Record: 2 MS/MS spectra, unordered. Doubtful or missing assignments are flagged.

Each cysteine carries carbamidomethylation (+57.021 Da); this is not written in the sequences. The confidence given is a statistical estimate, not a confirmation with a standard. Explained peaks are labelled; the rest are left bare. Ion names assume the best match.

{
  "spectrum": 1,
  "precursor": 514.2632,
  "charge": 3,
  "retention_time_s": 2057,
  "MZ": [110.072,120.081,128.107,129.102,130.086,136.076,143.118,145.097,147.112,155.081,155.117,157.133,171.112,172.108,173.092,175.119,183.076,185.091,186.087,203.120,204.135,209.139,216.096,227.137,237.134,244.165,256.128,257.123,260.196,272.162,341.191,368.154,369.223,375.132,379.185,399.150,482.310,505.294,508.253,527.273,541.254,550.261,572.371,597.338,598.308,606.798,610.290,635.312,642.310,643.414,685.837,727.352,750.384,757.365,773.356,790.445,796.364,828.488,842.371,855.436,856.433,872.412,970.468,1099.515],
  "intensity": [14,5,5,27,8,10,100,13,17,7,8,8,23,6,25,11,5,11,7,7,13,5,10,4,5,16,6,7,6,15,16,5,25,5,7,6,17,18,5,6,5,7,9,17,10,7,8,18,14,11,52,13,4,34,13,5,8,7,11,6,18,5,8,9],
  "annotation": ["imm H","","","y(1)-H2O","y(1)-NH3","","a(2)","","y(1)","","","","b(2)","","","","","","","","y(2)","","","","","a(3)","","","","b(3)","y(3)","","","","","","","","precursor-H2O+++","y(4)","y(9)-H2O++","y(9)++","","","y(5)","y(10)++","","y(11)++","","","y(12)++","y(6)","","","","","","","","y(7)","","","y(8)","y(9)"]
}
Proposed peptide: GITGIEDKEAWHGK
Certainty: 0.99
Other contenders: none close

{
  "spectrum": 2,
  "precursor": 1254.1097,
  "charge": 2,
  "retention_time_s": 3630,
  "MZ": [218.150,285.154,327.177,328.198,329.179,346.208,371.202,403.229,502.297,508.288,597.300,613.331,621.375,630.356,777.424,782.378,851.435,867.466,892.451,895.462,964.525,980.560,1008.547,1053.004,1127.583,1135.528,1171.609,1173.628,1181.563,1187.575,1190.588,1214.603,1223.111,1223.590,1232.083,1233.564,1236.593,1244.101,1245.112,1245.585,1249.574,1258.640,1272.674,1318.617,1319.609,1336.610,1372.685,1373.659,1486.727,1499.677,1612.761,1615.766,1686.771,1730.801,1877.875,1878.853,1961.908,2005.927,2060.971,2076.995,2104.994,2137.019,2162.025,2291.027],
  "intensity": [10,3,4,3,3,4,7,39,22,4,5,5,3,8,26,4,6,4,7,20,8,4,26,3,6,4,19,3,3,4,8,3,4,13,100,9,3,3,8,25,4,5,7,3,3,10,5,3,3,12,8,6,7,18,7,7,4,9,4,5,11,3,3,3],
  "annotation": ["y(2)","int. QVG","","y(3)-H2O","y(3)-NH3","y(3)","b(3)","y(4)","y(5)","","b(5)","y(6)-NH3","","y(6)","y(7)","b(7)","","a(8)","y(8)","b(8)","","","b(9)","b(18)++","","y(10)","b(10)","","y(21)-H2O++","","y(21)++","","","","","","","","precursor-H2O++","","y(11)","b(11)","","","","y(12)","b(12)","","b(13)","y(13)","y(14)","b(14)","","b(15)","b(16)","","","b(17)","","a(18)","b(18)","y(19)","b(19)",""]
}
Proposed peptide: [+26.0157]-TSRPENAIIYSNNEDFQVGQAK
Certainty: 0.60
Other contenders: none close

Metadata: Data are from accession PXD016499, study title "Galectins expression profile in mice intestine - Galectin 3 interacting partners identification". Species of origin: Mus musculus. Sample conditions: strain: C57BL/6; material: jejunum enterocytes. The digest was prepared with trypsin. Fragmented by HCD.